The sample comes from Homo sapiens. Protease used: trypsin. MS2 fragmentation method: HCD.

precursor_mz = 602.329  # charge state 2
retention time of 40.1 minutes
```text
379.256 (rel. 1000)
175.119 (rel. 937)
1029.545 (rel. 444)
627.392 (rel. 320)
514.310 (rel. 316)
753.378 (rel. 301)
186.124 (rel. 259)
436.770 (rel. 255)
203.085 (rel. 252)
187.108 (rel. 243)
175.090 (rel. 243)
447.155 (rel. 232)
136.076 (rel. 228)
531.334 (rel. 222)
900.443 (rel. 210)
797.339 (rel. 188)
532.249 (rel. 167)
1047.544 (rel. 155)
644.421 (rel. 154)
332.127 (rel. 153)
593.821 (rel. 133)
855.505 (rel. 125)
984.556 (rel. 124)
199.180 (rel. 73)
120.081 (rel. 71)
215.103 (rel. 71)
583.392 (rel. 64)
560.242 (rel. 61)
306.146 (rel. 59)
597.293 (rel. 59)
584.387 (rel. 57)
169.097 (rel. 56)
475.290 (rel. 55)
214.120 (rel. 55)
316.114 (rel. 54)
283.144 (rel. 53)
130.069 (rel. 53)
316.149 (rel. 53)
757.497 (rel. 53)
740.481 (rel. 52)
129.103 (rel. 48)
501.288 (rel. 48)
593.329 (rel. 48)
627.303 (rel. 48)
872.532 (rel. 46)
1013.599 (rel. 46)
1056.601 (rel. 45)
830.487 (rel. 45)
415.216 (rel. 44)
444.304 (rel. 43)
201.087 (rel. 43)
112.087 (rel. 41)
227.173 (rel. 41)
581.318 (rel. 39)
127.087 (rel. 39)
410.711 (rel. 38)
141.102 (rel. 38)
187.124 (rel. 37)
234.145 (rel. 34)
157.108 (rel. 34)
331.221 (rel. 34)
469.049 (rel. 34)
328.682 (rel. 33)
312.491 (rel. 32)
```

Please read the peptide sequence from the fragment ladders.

The 2+ precursor ion, m/z 602.329, has neutral mass 1202.643 Da.

y ions read from the C-terminal end; the starting point is water plus a proton (19.018):
y1 175.119: +156.101 = R
y2 331.221: +156.102 = R
y3 444.304: +113.083 = L/I
y4 531.334: +87.030 = S
y5 644.421: +113.087 = L/I
y6 757.497: +113.076 = L/I
y7 872.532: +115.035 = D
Subtracting the last y ion from MH+: 331.12 = a gap, left open

The b ladder begins at 1.007 (a proton) and is read from the N-terminus:
b2 203.085: +202.078 = a gap that could be A + M, or D + S, or T + T
b3 332.127: +129.042 = E
b4 447.155: +115.028 = D
b5 560.242: +113.087 = L/I
b 1029.545: +469.303 = a gap, left open
The last b ion falls 156.10 short of MH+ minus water, which corresponds to R

Result: [202.078 Da]EDLLSLRR, incomplete where a mass is shown. L is written for L/I.

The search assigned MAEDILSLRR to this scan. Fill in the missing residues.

The gap of 202.078 is MA, calculated 202.078.
Calculated mass 1202.644 Da; observed 1202.643 Da.

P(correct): 99%
Annotated peaks:
* 175.119 = y1
* 331.221 = y2
* 444.304 = y3
* 531.334 = y4
* 644.421 = y5
* 757.497 = y6
* 379.256 = y6^2+
* 872.532 = y7
* 436.770 = y7^2+
* 501.288 = y8^2+
* 203.085 = b2
* 332.127 = b3
* 447.155 = b4
* 560.242 = b5
* 1029.545 = b9
* 157.108 = y1-H2O
* 514.310 = y4-NH3
* 627.392 = y5-NH3
* 740.481 = y6-NH3
* 855.505 = y7-NH3
* 984.556 = y8-NH3
* 175.090 = a2
* 593.329 = precursor-H2O^2+
* 593.821 = precursor-NH3^2+
* 201.087 = int AE
* 316.114 = int AED
* 112.087 = Imm-R-NH3